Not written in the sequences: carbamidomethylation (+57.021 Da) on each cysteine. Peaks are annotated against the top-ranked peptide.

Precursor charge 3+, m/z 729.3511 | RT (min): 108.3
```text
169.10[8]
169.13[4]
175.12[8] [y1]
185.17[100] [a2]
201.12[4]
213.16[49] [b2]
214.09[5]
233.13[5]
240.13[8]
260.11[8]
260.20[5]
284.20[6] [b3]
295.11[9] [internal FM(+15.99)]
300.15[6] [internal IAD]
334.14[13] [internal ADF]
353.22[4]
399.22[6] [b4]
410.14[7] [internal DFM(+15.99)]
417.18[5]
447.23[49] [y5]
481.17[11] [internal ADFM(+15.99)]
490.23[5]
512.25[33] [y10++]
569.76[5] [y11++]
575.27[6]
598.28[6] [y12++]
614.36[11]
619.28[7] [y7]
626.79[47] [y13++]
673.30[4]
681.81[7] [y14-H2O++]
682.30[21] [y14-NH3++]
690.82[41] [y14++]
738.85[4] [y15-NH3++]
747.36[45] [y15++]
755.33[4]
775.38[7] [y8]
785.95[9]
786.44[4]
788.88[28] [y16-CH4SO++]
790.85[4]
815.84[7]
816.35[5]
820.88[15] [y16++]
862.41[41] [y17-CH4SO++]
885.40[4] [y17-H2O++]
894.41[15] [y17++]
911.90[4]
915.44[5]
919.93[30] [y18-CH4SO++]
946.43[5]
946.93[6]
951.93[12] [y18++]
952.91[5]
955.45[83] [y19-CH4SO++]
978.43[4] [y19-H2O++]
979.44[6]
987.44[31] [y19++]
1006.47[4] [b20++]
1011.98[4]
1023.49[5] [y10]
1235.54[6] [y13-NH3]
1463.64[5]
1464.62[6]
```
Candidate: VIADFM(+15.99)IQGGDFTRGDGTGGR (confident, 99%)
Modified residues: oxidation on M6 | Chemical formula: C92H144N28O32S | Monoisotopic mass: 2185.0222 Da | Explained intensity: 83% | Cleavages seen: 14 of 20 | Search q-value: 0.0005 | Protein: Peptidyl-prolyl cis-trans isomerase 5 (cyn-5, P52013) | Position in protein: 81-101 | Precursor neutral mass: 2185.031 Da

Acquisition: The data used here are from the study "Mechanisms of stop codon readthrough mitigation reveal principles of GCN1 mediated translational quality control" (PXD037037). Species listed for the study: Caenorhabditis elegans and Homo sapiens. Digested with trypsin. Note that the data were acquired on Q Exactive HF with HCD fragmentation.